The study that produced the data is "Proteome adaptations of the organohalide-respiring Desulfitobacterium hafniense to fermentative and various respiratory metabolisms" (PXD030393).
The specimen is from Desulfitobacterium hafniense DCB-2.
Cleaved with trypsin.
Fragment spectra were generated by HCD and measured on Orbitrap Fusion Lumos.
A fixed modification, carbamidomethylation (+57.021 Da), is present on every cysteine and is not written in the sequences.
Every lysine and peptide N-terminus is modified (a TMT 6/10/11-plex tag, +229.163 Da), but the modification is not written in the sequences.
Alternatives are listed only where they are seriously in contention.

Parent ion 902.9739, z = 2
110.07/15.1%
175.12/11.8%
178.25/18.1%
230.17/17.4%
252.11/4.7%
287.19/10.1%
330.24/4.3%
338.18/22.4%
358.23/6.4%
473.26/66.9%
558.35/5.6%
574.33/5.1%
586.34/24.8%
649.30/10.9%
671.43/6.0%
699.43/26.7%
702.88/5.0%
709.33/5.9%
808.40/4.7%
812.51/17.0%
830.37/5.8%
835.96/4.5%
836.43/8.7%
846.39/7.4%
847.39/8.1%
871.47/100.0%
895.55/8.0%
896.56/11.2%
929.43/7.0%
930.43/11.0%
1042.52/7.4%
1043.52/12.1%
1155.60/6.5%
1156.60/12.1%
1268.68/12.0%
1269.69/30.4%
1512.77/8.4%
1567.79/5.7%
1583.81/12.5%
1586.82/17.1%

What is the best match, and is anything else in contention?
* GADILLM[+15.9949]HNAGEYR (firm)

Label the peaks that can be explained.
m/z 110.07: imm H
m/z 175.12: y1
m/z 230.17: cleaved tag
m/z 287.19: b1
m/z 330.24: a2
m/z 338.18: y2
m/z 358.23: b2
m/z 473.26: b3
m/z 558.35: a4
m/z 586.34: b4
m/z 671.43: a5
m/z 699.43: b5
m/z 709.33: y6
m/z 812.51: b6
m/z 846.39: y7
m/z 847.39: y7 13C
m/z 895.55: b7-64
m/z 929.43: y8-64
m/z 1042.52: y9-64
m/z 1155.60: y10-64
m/z 1268.68: y11-64

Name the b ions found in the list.
b1, b2, b3, b4, b5 and b6.

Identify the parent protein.
4Fe-4S ferredoxin (Dhaf_0249, B8G0P8), residues 265 to 278.

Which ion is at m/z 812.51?
The peak at m/z 812.51 comes from b6, that is, the first 6 residues (GADILL), charge 1+.

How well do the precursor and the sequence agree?
m/z calculated: 902.9643. Resulting error: +10.6 ppm.